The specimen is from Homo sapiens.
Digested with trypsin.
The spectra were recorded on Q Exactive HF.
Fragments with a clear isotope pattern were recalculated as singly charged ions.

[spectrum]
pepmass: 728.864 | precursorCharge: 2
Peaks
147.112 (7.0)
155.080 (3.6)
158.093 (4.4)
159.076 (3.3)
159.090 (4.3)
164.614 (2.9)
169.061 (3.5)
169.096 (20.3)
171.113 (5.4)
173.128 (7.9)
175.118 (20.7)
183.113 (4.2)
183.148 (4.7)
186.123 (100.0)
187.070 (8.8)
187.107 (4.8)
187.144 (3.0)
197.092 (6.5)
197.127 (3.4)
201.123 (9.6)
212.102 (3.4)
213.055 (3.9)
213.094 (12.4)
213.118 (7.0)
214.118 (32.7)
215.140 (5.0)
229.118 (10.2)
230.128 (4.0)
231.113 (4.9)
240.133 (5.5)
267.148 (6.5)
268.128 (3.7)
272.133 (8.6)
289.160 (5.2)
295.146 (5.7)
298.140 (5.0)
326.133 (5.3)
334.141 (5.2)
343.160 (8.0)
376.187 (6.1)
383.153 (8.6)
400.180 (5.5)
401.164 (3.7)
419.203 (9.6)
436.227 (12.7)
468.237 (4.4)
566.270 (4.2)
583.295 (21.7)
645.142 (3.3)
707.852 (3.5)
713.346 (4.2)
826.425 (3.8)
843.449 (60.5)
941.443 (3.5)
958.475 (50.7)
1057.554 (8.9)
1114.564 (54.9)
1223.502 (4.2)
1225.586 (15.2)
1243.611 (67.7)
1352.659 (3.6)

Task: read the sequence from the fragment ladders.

The precursor appears at m/z 728.864 with charge 2+; its neutral mass is 1455.713 Da.

y ions, from the C-terminus, starting at water plus a proton (19.018):
y1 175.118: +156.100 = R
y2 289.160: +114.042 = N
y3 436.227: +147.067 = F
y4 583.295: +147.068 = F
y6 843.449: +260.154 = a gap consistent with F + L/I
y7 958.475: +115.026 = D
y8 1057.554: +99.079 = V
y9 1114.564: +57.010 = G
y10 1243.611: +129.047 = E
What remains between the final y ion and the whole peptide (MH+)? 213.11 = a gap consistent with G + R, or N + V

b series, reading in from the N-terminus, initial value a proton (1.007):
b2 214.118: +213.111 = a gap consistent with G + R, or N + V
b3 343.160: +129.042 = E
b4 400.180: +57.020 = G

These singly charged ions give only part of the sequence: [gap 213.111]EGVD[gap 260.154]FFNR.

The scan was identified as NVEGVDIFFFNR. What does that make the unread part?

- NV: calculated 213.111, observed 213.111
- IF: calculated 260.152, observed 260.154
Peptide mass: 1455.715 Da (calculated).

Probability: 0.99
Assignments: 175.118 y(1), 289.160 y(2), 436.227 y(3), 583.295 y(4), 843.449 y(6), 958.475 y(7), 1057.554 y(8), 1114.564 y(9), 1243.611 y(10), 214.118 b(2), 343.160 b(3), 400.180 b(4), 158.093 y(1)-NH3, 272.133 y(2)-NH3, 419.203 y(3)-NH3, 566.270 y(4)-NH3, 713.346 y(5)-NH3, 826.425 y(6)-NH3, 941.443 y(7)-NH3, 1225.586 y(10)-H2O, 197.092 b(2)-NH3, 326.133 b(3)-NH3, 383.153 b(4)-NH3, 186.123 a(2), 159.076 int. EG-CO, 169.061 int. EG-H2O, 187.070 int. EG, 201.123 int. VE-CO, 229.118 int. VE, 267.148 int. FF-CO, 295.146 int. FF, 376.187 int. DIF, 401.164 int. EGVD